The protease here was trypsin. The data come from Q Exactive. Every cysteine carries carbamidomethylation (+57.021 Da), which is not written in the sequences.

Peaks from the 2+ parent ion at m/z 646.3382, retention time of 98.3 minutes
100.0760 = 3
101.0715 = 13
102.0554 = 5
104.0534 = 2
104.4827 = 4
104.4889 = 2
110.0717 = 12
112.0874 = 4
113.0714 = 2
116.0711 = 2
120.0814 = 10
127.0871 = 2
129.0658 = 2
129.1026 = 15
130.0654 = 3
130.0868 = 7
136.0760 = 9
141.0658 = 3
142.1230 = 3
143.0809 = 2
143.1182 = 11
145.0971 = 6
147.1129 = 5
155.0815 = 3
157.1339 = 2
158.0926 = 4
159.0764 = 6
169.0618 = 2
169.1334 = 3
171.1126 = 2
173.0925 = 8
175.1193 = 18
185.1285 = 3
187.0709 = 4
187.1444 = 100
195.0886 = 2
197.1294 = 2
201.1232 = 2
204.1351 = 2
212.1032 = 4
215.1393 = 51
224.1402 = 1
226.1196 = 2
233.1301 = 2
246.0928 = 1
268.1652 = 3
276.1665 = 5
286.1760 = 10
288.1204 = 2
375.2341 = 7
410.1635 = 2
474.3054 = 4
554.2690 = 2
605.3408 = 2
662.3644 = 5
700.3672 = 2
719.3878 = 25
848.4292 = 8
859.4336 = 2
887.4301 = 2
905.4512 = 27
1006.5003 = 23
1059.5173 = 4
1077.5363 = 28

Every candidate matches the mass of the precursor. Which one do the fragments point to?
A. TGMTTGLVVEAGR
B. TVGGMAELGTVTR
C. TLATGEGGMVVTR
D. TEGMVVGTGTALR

The answer is C. Matched b and y ions: 2 for A, 4 for B, 13 for C and 2 for D.

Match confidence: very high
What each peak is:
imm. E: 102.0554
imm. M: 104.0534
imm. R-NH3: 112.0874
int. TG-H2O: 141.0658
int. AT-CO: 145.0971
int. AT-H2O: 155.0815
int. LA-CO: 157.1339
y1-NH3: 158.0926
int. TG: 159.0764
int. GE-H2O: 169.0618
int. AT: 173.0925
y1: 175.1193
int. LA: 185.1285
int. GE: 187.0709
a2: 187.1444
b2-H2O: 197.1294
int. VT: 201.1232
b2: 215.1393
int. GGM: 246.0928
b3-H2O: 268.1652
y2: 276.1665
b3: 286.1760
int. TGE: 288.1204
y3: 375.2341
y4: 474.3054
y5: 605.3408
y6: 662.3644
y7: 719.3878
y8: 848.4292
y9: 905.4512
y10: 1006.5003
y11-H2O: 1059.5173
y11: 1077.5363